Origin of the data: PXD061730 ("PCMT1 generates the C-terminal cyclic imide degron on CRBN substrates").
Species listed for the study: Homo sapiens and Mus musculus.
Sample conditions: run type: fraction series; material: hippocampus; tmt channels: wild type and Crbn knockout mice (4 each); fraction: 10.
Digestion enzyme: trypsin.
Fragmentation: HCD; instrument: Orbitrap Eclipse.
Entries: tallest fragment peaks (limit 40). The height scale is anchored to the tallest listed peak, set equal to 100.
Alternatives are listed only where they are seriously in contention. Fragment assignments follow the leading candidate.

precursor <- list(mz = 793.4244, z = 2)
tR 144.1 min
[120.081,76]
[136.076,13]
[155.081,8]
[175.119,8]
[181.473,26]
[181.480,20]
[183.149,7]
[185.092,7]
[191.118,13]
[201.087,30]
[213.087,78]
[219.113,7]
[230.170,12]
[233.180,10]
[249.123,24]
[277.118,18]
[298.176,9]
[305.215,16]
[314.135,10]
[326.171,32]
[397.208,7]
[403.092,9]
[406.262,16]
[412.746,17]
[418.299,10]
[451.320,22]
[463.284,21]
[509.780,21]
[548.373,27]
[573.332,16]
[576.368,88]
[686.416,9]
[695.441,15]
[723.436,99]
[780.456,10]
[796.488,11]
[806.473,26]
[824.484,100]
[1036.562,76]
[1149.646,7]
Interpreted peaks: b1 (406.262), b2 (463.284), b3 (576.368), b4 (723.436), b5 (824.484), b7 (1036.562), b8 (1149.646), y2-H2O (201.087), b5-H2O (806.473), a3 (548.373), a4 (695.441), a5 (796.488), int. PD-CO (185.092), int. AF-CO (191.118), int. PD (213.087), int. AF (219.113), int. FT (249.123), int. FE (277.118), int. TPD (314.135), int. PDL (326.171), int. PDLA (397.208), imm F (120.081), tag ion (305.215)
Possible peptides:
1. [TMTpro]-TGLFTPDLAFEA (prob. 0.99)
PTMs: a TMTpro tag on the N-terminus; Formula: C68[13C]7H113N13[15N]2O22; Calculated mass: 1584.8360 Da; Observed mass: 1584.834 Da; Specificity: one end was not made by the enzyme; Order taken from the database: P6-D7, A9-A12